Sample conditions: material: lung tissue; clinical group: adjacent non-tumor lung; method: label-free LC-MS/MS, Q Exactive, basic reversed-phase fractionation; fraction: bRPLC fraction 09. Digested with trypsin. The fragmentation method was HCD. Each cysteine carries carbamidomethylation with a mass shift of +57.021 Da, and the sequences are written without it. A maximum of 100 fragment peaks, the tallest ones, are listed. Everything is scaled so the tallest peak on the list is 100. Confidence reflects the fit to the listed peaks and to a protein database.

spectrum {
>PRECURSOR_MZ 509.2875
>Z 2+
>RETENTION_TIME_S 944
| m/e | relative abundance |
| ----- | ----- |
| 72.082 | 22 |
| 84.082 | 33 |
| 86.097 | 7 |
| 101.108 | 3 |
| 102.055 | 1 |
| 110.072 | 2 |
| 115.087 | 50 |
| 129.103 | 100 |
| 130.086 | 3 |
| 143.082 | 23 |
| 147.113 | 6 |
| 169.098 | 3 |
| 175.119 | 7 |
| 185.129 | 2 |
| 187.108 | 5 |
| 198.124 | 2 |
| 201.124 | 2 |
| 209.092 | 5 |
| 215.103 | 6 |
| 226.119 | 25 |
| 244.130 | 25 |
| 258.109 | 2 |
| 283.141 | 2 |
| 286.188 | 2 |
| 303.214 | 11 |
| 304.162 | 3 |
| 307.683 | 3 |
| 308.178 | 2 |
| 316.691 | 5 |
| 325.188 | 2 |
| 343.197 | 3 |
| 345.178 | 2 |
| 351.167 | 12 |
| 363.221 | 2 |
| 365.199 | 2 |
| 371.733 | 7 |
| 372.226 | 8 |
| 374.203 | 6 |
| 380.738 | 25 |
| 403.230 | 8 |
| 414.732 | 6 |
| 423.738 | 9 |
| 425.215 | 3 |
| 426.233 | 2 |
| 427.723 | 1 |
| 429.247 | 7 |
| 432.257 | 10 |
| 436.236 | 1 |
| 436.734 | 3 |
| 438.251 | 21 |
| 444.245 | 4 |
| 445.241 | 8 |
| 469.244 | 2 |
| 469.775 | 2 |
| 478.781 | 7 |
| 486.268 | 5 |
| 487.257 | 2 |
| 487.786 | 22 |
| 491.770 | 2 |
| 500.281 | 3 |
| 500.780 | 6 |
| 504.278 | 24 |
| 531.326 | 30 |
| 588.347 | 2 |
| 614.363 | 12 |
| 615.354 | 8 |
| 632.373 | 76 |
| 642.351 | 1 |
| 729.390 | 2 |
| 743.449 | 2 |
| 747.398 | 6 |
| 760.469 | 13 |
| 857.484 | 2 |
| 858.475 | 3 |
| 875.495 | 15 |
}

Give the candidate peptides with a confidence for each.
[Carbamyl]-VDKTVERK (confident)

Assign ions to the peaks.
147.11 (y1 +K), 303.21 (y2 +R), 432.26 (y3 +E), 531.33 (y4 +V), 632.37 (y5 +T), 316.69 (y5(2+)), 760.47 (y6 +K), 380.74 (y6(2+)), 875.50 (y7 +D), 438.25 (y7(2+)), 143.08 (b1 +[Carbamyl]-V), 258.11 (b2 +D), 244.13 (b4(2+) +KT), 436.24 (b7(2+) +VER), 129.10 (y1-18), 130.09 (y1-17), 286.19 (y2-17), 614.36 (y5-18), 307.68 (y5-18(2+)), 308.18 (y5-17(2+)), 743.45 (y6-17), 371.73 (y6-18(2+)), 372.23 (y6-17(2+)), 857.48 (y7-18), 858.48 (y7-17), 429.25 (y7-18(2+)), 469.24 (b4-18), 427.72 (b7-17(2+)), 115.09 (a1), 500.28 (parent-18(2+)), 500.78 (parent-17(2+)), 201.12 (internal TV), 345.18 (internal DKT), 444.25 (internal DKTV), 486.27 (internal TVER), 72.08 (V immonium), 84.08 (K-17 immonium), 101.11 (K immonium), 102.06 (E immonium)

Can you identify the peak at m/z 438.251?
mz=438.251; ion=y7(2+); description=the last 7 residues (DKTVERK), charge 2+

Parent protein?
Immunoglobulin heavy constant gamma 2 (IGHG2, P01859), residues 94 to 101.